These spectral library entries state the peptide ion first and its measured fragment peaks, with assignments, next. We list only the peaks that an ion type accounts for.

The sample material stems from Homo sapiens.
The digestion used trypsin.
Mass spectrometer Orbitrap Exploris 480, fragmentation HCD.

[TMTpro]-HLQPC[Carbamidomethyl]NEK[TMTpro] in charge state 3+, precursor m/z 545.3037
110.07 13 imm(H)
221.64 25 b1^2
230.10 17 int PC[Carbamidomethyl]-CO
242.15 4 int LQ
258.09 15 int PC[Carbamidomethyl]
275.08 4 int C[Carbamidomethyl]N
278.18 6 b2^2
305.21 24 tag ion
342.21 17 b3^2
372.13 5 int PC[Carbamidomethyl]N
404.12 3 int C[Carbamidomethyl]NE
414.28 26 a1
419.21 3 y4-NH3^2
442.27 100 b1
451.32 32 y1
476.25 4 y5^2
501.18 3 int PC[Carbamidomethyl]NE
527.36 11 a2
555.36 45 b2
562.35 6 y2-H2O
580.36 13 y2
655.42 8 a3
677.38 3 y3-NH3
683.42 20 b3
694.41 22 y3
837.41 4 y4-NH3
854.44 10 y4
951.49 11 y5
Match probability: 99%

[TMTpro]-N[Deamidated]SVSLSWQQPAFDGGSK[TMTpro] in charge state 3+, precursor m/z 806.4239
120.08 27 imm(F)
159.09 100 imm(W)
305.21 57 tag ion
420.24 53 b1
451.32 91 y1
507.27 19 b2
538.35 17 y2
595.38 16 y3
606.34 30 b3
652.40 63 y4
675.36 25 b4-H2O
693.37 42 b4
767.42 43 y5
788.45 14 b5-H2O
875.48 53 b6-H2O
893.49 67 b6
914.49 22 y6
985.53 11 y7
1079.57 13 b7
1082.58 49 y8
Match probability: 99%

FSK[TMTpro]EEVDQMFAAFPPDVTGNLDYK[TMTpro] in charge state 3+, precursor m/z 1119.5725
120.08 68 imm(F)
136.08 20 imm(Y)
213.09 21 int PD
244.09 44 int DQ
290.15 15 int FAA
305.21 46 tag ion
310.14 35 int PPD
343.16 18 int VDQ
375.13 16 int DQM
409.21 20 int PPDV
451.32 71 y1
614.38 60 y2
634.33 13 b8^2
649.39 16 int SK[TMTpro]E
667.41 13 b3
690.84 11 b9-H2O^2
729.41 34 y3
761.91 100 y11^2
778.42 16 int SK[TMTpro]EE
796.45 18 b4
842.49 12 y4
925.50 27 b5
956.54 16 y5
1013.56 26 y6
1024.57 19 b6
1114.61 23 y7
1139.59 29 b7
1267.65 20 b8
1398.69 15 b9
1425.75 18 y10
1522.81 50 y11
Match probability: 99%

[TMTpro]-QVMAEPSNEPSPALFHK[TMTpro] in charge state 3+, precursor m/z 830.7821
110.07 30 imm(H)
141.10 7 int PA-CO
157.10 11 int PS-CO
167.08 7 int PS-H2O
169.10 22 int PA
185.09 15 int PS
244.09 7 int NE
281.12 8 int PSN-H2O
282.18 14 int PAL
294.69 19 y2^2
299.14 15 int PSN
305.21 47 tag ion
332.19 7 int ALF
353.18 12 int PSPA
368.23 7 y3^2
405.28 6 a1
428.18 19 int EPSN
433.27 41 b1
451.32 71 y1
504.35 8 a2
508.81 13 y6^2
532.34 46 b2
588.38 61 y2
600.86 5 y8^2
635.39 6 a3
663.38 50 b3
734.42 45 b4
735.45 34 y3
835.47 13 a5
848.53 11 y4
863.46 100 b5
1016.62 17 y6
1103.66 5 y7
1161.60 5 b8
1200.71 15 y8
1290.63 11 b9
Match probability: 99%